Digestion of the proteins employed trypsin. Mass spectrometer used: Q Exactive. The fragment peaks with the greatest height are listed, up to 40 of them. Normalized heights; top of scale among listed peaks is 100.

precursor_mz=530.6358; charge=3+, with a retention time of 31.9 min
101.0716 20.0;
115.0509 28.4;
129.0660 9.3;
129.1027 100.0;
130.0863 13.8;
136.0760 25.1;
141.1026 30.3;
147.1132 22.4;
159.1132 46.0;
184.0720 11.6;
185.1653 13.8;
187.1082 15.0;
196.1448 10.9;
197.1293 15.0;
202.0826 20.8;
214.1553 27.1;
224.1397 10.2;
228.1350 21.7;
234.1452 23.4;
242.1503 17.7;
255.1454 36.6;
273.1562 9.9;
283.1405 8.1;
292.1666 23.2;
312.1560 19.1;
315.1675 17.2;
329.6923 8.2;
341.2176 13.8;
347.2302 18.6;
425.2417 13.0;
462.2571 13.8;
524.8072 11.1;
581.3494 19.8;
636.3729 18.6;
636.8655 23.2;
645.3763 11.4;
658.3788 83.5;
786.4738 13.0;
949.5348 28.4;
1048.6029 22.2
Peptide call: (cam)-GSVQIVYKPVDLSK
How sure: 80%
Explained peaks:
101.0716 20.0 immonium Q;
115.0509 28.4 b1;
129.0660 9.3 ?;
129.1027 100.0 y1-H2O;
130.0863 13.8 y1-NH3;
136.0760 25.1 immonium Y;
141.1026 30.3 ?;
147.1132 22.4 y1;
159.1132 46.0 internal SV-CO;
184.0720 11.6 b2-H2O;
185.1653 13.8 ?;
187.1082 15.0 internal SV;
196.1448 10.9 ?;
197.1293 15.0 internal PV;
202.0826 20.8 b2;
214.1553 27.1 internal QI-CO;
224.1397 10.2 ?;
228.1350 21.7 internal VQ;
234.1452 23.4 y2;
242.1503 17.7 internal QI;
255.1454 36.6 ?;
273.1562 9.9 a3;
283.1405 8.1 b3-H2O;
292.1666 23.2 internal YK;
312.1560 19.1 internal PVD;
315.1675 17.2 internal SVQ;
329.6923 8.2 y6(2+);
341.2176 13.8 internal VQI;
347.2302 18.6 y3;
425.2417 13.0 internal PVDL;
462.2571 13.8 y4;
524.8072 11.1 y9(2+);
581.3494 19.8 y10(2+);
636.3729 18.6 y11-H2O(2+);
636.8655 23.2 y11-NH3(2+);
645.3763 11.4 y11(2+);
658.3788 83.5 y6;
786.4738 13.0 y7;
949.5348 28.4 y8;
1048.6029 22.2 y9